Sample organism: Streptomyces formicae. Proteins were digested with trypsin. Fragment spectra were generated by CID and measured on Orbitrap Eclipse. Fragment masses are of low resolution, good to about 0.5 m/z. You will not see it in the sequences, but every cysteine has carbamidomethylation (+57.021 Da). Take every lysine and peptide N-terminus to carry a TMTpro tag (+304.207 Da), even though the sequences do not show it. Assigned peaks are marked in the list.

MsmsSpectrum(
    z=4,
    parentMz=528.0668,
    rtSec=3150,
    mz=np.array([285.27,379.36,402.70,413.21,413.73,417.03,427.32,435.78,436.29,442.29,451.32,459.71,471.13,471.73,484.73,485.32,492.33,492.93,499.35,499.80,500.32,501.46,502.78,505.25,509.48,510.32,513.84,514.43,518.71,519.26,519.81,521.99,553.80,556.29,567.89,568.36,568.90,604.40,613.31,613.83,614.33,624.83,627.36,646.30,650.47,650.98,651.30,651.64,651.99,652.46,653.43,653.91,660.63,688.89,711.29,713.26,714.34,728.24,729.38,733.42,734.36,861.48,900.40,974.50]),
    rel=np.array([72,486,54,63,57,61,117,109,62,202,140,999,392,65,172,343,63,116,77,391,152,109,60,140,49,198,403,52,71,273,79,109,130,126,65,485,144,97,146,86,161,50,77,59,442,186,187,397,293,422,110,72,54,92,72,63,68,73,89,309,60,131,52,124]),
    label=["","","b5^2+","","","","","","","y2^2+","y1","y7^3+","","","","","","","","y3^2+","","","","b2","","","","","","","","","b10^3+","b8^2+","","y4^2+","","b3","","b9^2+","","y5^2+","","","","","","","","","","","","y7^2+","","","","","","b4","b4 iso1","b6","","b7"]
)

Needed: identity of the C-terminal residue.
Lysine (K)

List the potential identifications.
AEVEAGLHDKK (99%)

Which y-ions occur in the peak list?
y1, y2, y3, y4, y5 and y7.

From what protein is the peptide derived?
site-specific DNA-methyltransferase (adenine-specific) (KY5_6035, A0A291QHY2), residues 1376 to 1386.

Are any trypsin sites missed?
1, namely after K10.

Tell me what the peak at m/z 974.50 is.
mz=974.50; ion=b7; description=the first 7 residues (AEVEAGL), charge 1+